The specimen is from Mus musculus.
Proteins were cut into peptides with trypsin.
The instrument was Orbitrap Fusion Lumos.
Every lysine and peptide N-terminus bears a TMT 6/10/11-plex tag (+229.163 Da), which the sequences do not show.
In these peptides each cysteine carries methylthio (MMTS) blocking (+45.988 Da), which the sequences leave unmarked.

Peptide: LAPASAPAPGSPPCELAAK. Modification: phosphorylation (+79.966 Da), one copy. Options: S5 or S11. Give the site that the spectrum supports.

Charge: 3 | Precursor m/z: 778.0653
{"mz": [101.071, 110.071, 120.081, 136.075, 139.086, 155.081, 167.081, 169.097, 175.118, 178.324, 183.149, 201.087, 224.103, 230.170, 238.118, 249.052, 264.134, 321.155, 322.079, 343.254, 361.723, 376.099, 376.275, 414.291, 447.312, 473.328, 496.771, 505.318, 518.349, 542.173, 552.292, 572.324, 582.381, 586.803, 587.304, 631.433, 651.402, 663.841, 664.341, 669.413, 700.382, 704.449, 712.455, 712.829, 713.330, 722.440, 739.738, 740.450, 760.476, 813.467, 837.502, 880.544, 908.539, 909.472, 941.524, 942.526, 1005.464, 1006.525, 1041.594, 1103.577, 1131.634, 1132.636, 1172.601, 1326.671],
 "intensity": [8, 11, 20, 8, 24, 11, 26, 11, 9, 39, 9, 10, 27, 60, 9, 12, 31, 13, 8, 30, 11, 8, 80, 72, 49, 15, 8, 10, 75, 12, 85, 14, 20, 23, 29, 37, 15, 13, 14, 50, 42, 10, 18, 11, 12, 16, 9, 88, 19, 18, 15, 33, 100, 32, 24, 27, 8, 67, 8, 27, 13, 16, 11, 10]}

The evidence from b5 at 669.413, b6 at 740.450 and b8 at 908.539 fits S11 and not S5. With the modification at S11, the peptide reads LAPASAPAPGS(ph)PPCELAAK.

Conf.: 0.99
Fragment matches: {"155.081": "int PG", "169.097": "int AP", "230.170": "intact tag", "322.079": "int PGS(ph)", "343.254": "b1", "376.099": "int PCE", "376.275": "y1", "414.291": "b2", "447.312": "y2", "518.349": "y3", "552.292": "y8^2+", "582.381": "b4", "586.803": "y9-H3PO4^2+", "587.304": "y9-H3PO4^2+ M+1", "631.433": "y4", "651.402": "b5-H2O", "663.841": "y11-H3PO4^2+", "664.341": "y11-H3PO4^2+ M+1", "669.413": "b5", "712.455": "a6", "712.829": "y11^2+", "713.330": "y11^2+ M+1", "722.440": "b6-H2O", "740.450": "b6", "760.476": "y5", "837.502": "b7", "880.544": "a8", "908.539": "b8", "909.472": "y6", "1006.525": "y7", "1103.577": "y8", "1131.634": "b11-H3PO4", "1132.636": "b11-H3PO4 M+1", "1172.601": "y9-H3PO4", "1326.671": "b12"}